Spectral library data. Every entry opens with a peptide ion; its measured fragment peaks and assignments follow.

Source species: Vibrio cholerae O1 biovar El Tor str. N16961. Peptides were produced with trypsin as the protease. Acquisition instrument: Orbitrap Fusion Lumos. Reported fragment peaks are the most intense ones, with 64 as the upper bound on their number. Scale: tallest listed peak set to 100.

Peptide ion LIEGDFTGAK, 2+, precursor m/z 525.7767
101.071:7
102.055:6 = immonium E
110.072:16
120.081:46 = immonium F
127.050:5
129.102:29 = y1-H2O
130.087:12 = y1-NH3
136.076:21
143.118:9
147.113:27 = y1
171.113:6
172.075:5
173.129:11
175.119:21
183.113:5
185.165:9
187.144:9
197.129:8
199.181:81 = a2
201.123:8 = y2-NH3
215.138:15 = internal IE-CO
216.098:5
218.151:4 = y2
219.149:17
227.175:20 = b2
228.134:5
233.166:9
243.135:7 = internal IE
246.182:8
249.125:5 = internal FT
263.071:5
275.171:9 = y3
330.162:5
348.172:15 = y7 2+
363.188:5
376.167:4
376.220:9 = y4
377.178:5
401.195:6
475.261:8
492.234:9
517.276:7
523.284:7 = y5
532.274:5
544.322:6
591.299:38
599.847:5
606.305:7
609.827:4
622.325:4
664.372:8
677.342:5
695.336:30 = y7
703.404:5
714.360:5
737.907:9
764.377:11
801.382:9
806.366:18 = y8-H2O
824.198:5
824.377:100 = y8
836.379:7
937.455:13 = y9
992.473:7
Confidence: 99%

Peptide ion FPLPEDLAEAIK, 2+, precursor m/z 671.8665
101.071:4
120.081:27 = immonium F
129.103:11 = y1-H2O
130.087:7 = y1-NH3
136.076:12
143.118:7
147.113:13 = y1
171.113:6
173.129:13
175.119:9
183.150:20 = internal PL-CO
199.181:32
201.123:10
211.145:11 = internal PL
215.139:5
217.134:27 = a2
227.104:5 = internal PE
227.176:15
228.134:9
242.151:5
244.093:4
245.129:46 = b2
260.197:4 = y2
285.156:4
294.182:5
296.197:5
298.213:6
331.236:5 = y3
334.140:4
342.129:7 = internal PED
358.215:11 = b3
364.207:5
406.217:5
407.225:6
455.213:5 = internal LPED
460.275:6 = y4
493.265:28 = y9 2+
526.246:5
531.315:5 = y5
540.216:6
609.303:5
627.318:13
644.404:7 = y6
649.318:8
655.293:8 = internal PEDLAE
700.391:5
714.357:10
726.330:16
732.374:5
759.430:9 = y7
771.430:5
839.418:9
872.475:8
888.471:10 = y8
893.990:9
898.478:4
916.486:4
985.523:100 = y9
1012.504:4 = b9
1056.600:7
1098.605:27 = y10
1116.611:6
1171.626:6
1318.688:9
Confidence: 99%